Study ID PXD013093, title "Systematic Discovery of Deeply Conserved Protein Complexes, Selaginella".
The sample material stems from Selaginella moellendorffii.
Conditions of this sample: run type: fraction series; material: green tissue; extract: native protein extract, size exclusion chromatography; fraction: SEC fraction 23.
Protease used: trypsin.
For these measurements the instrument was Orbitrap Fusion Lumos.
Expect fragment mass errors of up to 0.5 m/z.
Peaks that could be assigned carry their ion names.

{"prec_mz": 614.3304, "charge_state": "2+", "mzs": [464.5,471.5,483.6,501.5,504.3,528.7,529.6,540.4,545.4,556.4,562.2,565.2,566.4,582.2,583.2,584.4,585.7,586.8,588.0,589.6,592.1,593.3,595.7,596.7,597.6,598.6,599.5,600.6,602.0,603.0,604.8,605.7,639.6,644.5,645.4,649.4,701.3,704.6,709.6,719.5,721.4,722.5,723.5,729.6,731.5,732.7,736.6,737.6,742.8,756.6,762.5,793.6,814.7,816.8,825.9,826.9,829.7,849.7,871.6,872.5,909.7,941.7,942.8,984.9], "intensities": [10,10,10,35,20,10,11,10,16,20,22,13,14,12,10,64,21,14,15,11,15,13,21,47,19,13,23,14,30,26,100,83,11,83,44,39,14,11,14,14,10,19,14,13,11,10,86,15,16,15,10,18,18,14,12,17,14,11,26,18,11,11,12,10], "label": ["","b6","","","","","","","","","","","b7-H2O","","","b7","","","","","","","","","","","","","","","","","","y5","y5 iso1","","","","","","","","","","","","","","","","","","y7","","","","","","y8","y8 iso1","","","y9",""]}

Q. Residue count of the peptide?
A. It has 12 residues.

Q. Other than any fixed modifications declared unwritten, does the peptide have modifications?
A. The answer is no.

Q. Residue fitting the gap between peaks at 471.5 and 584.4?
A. Measured gap 112.9 versus residue mass 113.1: a match to leucine or isoleucine (L/I).

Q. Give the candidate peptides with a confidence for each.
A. VADAGGLPQFPR
Match probability: 0.98
Lower-ranked matches: none in contention